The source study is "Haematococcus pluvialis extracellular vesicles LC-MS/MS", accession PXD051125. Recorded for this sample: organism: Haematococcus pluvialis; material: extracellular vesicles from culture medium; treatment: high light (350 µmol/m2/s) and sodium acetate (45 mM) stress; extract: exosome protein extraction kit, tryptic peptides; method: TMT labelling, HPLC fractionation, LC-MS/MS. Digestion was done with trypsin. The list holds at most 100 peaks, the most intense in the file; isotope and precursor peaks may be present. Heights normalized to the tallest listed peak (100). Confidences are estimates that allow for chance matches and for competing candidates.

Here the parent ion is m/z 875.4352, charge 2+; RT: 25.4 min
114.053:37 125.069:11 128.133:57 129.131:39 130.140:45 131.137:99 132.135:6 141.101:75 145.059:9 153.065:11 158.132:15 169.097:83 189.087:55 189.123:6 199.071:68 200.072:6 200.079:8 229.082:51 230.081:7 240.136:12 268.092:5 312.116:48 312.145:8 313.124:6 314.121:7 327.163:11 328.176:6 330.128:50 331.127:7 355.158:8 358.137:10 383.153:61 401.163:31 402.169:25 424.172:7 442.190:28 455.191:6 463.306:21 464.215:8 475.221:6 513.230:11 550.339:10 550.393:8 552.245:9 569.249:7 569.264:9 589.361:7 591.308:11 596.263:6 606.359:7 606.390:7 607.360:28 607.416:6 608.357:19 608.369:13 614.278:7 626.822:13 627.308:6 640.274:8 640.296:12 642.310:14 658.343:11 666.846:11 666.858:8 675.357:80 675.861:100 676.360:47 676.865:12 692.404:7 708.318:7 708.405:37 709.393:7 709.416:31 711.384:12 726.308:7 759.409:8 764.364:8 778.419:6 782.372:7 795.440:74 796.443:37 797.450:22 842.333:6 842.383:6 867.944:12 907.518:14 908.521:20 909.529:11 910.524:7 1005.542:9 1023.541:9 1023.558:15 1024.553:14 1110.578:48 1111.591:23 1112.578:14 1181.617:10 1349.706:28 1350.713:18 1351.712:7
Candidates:
#1 (+42.01)-ADTAPAASDLSTGSSK(+229.16), 0.99
PTMs: acetylation on the N-terminus and a TMT 6/10/11-plex tag on K16
Molecular formula: C69[13C]4H121N18[15N]O30
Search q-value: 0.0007
Neutral mass: 1748.856 Da
Stretches of unproven order: S15-K16
Annotation: 463.306 y(2); 550.339 y(3); 607.360 y(4); 708.405 y(5); 795.440 y(6); 908.521 y(7); 1023.558 y(8); 1110.578 y(9); 1181.617 y(10); 591.308 y(10)^2+; 626.822 y(11)^2+; 1349.706 y(12); 675.357 y(12)^2+; 114.053 b(1); 229.082 b(2); 330.128 b(3); 401.163 b(4); 569.249 b(6); 640.296 b(7); 778.419 y(6)-17; 1005.542 y(8)-18; 666.846 y(12)-17^2+; 312.116 b(3)-18; 383.153 b(4)-18; 141.101 int. AP-28; 145.059 int. GS; 169.097 int. AP; 189.087 int. ST; 327.163 int. PAAS; 442.190 int. PAASD; 128.133 tag reporter; 129.131 tag reporter; 130.140 tag reporter; 131.137 tag reporter; 608.369 y(4) isotope; 675.861 y(12)^2+ isotope; 676.360 y(12)^2+ 2nd isotope; 676.865 y(12)^2+ 3rd isotope; 796.443 y(6) isotope; 797.450 y(6) 2nd isotope; 909.529 y(7) isotope; 1024.553 y(8) isotope; 1111.591 y(9) isotope; 1350.713 y(12) isotope; 1351.712 y(12) 2nd isotope